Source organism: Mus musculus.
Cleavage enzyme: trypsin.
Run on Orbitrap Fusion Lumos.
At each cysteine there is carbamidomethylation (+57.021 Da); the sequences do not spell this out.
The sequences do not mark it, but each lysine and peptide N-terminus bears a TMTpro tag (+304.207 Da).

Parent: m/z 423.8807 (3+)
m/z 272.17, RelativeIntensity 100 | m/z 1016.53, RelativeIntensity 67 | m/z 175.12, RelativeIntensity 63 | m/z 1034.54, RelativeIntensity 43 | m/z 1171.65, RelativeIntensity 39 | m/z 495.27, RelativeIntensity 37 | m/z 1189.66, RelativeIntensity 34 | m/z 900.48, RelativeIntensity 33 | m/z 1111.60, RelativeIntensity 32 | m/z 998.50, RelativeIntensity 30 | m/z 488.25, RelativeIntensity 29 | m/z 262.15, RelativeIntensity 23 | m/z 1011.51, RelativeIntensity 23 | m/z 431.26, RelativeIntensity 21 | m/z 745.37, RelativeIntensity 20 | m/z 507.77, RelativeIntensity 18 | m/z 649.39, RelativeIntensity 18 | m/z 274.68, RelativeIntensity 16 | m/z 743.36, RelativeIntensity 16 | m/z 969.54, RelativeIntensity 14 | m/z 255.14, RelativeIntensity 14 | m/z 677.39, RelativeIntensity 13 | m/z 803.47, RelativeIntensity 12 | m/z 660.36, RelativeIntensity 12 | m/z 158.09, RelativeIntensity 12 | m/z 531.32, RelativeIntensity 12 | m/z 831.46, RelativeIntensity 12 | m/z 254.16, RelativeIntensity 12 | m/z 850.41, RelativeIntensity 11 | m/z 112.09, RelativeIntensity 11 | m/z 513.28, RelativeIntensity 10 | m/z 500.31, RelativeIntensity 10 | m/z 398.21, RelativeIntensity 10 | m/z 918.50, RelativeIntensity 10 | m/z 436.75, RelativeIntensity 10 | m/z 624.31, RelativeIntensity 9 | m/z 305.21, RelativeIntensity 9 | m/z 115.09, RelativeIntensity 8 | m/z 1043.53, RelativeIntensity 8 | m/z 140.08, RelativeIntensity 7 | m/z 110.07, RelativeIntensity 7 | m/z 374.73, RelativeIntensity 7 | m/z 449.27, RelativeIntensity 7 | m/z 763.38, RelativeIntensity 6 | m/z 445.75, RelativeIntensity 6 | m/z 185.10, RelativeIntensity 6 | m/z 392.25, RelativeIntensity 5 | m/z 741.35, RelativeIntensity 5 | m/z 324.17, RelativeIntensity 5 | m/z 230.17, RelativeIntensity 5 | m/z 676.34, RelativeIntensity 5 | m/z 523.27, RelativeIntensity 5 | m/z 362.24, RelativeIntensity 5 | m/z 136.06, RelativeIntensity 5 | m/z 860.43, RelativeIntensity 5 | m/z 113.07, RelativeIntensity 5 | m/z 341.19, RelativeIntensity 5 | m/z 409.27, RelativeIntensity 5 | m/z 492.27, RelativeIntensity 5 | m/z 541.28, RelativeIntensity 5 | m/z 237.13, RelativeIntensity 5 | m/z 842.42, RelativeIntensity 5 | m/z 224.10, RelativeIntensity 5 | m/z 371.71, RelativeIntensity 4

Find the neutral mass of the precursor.
Using (m/z − 1.00728) × 3, the mass is 1268.620 Da.

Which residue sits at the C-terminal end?
Arginine, symbol R.

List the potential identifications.
SREPGS(+79.97)PR - 99%

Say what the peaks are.
112.09: imm(R-NH3)
158.09: y1-NH3
175.12: y1
254.16: y2-H2O
255.14: y2-NH3
272.17: y2
274.68: b2^2
305.21: tag ion
341.19: y3-H3PO4
392.25: b1
398.21: y4-H3PO4
495.27: y5-H3PO4
531.32: b2-NH3
624.31: y6-H3PO4
649.39: a3
660.36: b3-NH3
677.39: b3
803.47: a5
831.46: b5
900.48: b6-H3PO4

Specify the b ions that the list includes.
b1, b2, b3 and b5.